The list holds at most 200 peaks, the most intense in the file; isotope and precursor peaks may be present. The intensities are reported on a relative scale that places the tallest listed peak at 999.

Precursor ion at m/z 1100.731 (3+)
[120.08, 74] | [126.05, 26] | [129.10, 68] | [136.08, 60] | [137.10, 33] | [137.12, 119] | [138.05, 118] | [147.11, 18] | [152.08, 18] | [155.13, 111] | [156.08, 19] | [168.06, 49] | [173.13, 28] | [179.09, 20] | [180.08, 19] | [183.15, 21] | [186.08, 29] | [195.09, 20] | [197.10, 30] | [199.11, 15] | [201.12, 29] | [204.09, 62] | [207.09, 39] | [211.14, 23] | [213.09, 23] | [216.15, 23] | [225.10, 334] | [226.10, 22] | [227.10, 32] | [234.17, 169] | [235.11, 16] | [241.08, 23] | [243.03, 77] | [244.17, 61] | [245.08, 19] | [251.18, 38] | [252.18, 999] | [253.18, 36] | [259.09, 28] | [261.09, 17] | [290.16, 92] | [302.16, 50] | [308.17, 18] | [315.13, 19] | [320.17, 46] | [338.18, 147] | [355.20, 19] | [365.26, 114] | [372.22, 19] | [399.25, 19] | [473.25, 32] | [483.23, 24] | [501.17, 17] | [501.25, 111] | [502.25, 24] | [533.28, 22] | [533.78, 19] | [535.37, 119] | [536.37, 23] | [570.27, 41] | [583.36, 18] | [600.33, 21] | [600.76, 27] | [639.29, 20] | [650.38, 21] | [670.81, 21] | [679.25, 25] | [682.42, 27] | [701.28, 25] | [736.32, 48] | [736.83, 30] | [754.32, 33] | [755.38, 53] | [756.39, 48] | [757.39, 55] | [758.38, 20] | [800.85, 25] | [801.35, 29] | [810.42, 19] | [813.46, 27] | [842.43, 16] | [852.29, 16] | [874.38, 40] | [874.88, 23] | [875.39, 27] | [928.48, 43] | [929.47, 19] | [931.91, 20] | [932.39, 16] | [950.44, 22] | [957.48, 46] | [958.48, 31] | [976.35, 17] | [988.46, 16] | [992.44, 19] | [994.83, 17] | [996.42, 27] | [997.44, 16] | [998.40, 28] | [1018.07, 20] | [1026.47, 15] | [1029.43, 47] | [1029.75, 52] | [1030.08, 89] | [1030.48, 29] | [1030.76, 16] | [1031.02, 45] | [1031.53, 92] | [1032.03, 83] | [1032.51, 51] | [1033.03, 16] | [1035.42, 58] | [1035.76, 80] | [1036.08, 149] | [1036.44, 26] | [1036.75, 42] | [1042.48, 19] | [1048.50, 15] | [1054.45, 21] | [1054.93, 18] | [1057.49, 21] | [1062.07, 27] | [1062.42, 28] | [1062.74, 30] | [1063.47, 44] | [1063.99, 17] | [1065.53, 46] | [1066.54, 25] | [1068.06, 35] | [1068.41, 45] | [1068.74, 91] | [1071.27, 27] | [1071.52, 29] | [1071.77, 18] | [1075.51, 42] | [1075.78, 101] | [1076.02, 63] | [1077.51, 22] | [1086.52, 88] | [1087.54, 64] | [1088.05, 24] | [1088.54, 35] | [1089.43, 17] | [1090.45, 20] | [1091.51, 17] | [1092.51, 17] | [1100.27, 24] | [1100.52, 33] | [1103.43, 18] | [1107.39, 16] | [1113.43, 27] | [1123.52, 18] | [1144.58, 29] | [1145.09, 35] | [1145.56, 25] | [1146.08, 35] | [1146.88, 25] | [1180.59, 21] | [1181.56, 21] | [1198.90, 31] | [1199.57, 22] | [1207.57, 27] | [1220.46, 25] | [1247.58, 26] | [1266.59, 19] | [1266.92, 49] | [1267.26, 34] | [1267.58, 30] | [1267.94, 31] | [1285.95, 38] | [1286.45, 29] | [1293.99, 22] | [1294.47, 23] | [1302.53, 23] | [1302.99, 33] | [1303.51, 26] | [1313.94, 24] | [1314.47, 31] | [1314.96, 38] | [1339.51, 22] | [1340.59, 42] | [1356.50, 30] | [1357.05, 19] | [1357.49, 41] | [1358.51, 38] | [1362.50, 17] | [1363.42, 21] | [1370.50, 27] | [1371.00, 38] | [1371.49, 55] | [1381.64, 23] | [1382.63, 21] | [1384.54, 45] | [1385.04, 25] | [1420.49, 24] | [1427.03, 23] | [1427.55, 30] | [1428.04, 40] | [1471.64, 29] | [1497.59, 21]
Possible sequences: {"HSIYS[Phospho]S[Phospho]DEDDEDFEMC[Carbamidomethyl]DHDYDGLLPK[Label:13C(6)15N(2)]": 0.99}
Modified residues: phosphorylation on S5, phosphorylation on S6, carbamidomethylation on C16 and a heavy SILAC label on K26 | Bond coverage: 15 of 25 | From protein: Transcriptional activator Myb (MYB, P10242) | Protein's organism: Homo sapiens | Stretches of unproven order: H1-S2, S5-D10, E11-D12, C16-D17, Y20-D21, G22-L23
Ion assignments:
m/z 120.08: Imm-F
m/z 136.08: Imm-Y
m/z 137.12: y_1-H2O
m/z 155.13: y_1
m/z 173.13: internal SI-CO
m/z 183.15: internal LP-CO
m/z 197.10: a_2
m/z 201.12: internal SI
m/z 207.09: b_2-H2O
m/z 211.14: internal LP
m/z 225.10: b_2
m/z 226.10: b_2 M+1
m/z 234.17: y_2-H2O
m/z 245.08: internal DE
m/z 252.18: y_2
m/z 253.18: y_2 M+1
m/z 261.09: internal EM
m/z 320.17: b_3-H2O
m/z 338.18: b_3
m/z 365.26: y_3
m/z 473.25: a_4
m/z 483.23: b_4-H2O
m/z 501.25: b_4
m/z 502.25: b_4 M+1
m/z 533.28: y_9 2+
m/z 533.78: y_9 2+ M+1
m/z 535.37: y_5
m/z 536.37: y_5 M+1
m/z 570.27: b_5-H3PO4
m/z 670.81: y_11 2+
m/z 736.32: y_12 2+
m/z 736.83: y_12 2+ M+1
m/z 800.85: y_13 2+
m/z 801.35: y_13 2+ M+1
m/z 813.46: y_7
m/z 852.29: b_7-H3PO4
m/z 874.38: y_14 2+
m/z 874.88: y_14 2+ M+1
m/z 875.39: y_14 2+ M+2
m/z 928.48: y_8
m/z 929.47: y_8 M+1
m/z 996.42: y_16 2+
m/z 1068.06: parent-H3PO4 3+
m/z 1068.41: parent-H3PO4 3+ M+1
m/z 1068.74: parent-H3PO4 3+ M+2
m/z 1340.59: y_11
m/z 1471.64: y_12

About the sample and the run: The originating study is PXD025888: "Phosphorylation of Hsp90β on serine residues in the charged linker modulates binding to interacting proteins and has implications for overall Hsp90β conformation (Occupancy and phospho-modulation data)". Material from Homo sapiens was analysed. Spectra from Orbitrap Fusion.